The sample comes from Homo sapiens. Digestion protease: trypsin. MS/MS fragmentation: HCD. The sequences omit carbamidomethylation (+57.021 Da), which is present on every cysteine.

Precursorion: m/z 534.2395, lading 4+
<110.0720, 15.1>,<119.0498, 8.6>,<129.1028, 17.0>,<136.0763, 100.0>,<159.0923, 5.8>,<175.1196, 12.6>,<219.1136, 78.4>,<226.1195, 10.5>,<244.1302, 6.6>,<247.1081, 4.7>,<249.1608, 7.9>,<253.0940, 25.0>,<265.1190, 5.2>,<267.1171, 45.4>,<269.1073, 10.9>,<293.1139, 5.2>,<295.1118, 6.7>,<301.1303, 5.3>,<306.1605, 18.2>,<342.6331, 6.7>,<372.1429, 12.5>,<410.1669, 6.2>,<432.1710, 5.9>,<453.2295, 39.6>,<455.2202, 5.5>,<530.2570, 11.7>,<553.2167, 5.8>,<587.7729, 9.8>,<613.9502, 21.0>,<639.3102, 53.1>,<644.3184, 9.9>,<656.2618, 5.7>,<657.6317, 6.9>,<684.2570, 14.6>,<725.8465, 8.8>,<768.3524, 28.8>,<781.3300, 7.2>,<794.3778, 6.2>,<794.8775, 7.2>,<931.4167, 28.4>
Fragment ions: 175.1196 is y1 | 306.1605 is y2 | 453.2295 is y3 | 639.3102 is y4 | 768.3524 is y5 | 931.4167 is y6 | 530.2570 is y7^2 | 587.7729 is y8^2 | 644.3184 is y9^2 | 725.8465 is y10^2 | 794.3778 is y11^2 | 613.9502 is y13^3 | 657.6317 is y14^3 | 295.1118 is b2 | 432.1710 is b3 | 684.2570 is b5 | 342.6331 is b5^2 | 267.1171 is a2 | 656.2618 is a5 | 244.1302 is int DK | 253.0940 is int HD | 265.1190 is int YE-CO | 269.1073 is int MH | 293.1139 is int YE | 301.1303 is int HY | 553.2167 is int HDHY | 110.0720 is imm H | 136.0763 is imm Y | 159.0923 is imm W | 794.8775 is y11^2 13C
Best match: YMHDHYLDKYEWFMR
Match confidence: high, 99%
Mods: none
Elemental formula: C100H132N24O25S2
Bonds covered: 14 of 14
Order not shown by the fragments: none